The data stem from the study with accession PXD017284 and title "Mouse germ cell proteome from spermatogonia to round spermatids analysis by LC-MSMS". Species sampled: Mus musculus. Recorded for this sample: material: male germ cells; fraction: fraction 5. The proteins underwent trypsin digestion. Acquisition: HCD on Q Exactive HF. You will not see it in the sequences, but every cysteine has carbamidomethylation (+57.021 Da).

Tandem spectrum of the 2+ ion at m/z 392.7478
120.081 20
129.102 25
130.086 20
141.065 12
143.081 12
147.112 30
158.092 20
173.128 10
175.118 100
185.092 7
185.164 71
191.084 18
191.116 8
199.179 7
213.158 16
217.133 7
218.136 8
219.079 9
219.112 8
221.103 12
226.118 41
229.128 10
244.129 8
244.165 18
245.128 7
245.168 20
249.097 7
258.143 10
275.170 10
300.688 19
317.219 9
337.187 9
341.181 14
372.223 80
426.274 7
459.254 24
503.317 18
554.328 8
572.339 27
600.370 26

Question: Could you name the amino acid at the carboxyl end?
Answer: That is lysine (K).

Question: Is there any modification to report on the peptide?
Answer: Nope.

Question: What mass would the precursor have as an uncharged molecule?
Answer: The value is 783.481 Da, the product of (m/z − 1.00728) and 2.

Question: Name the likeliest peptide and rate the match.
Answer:
* VILSPQK (98%)

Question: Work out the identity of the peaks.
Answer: 129.10 [y1-H2O+], 130.09 [y1-NH3+], 147.11 [y1+], 185.16 [a2+], 213.16 [b2+], 258.14 [y2-NH3+], 275.17 [y2+], 372.22 [y3+], 459.25 [y4+], 554.33 [y5-H2O+], 572.34 [y5+]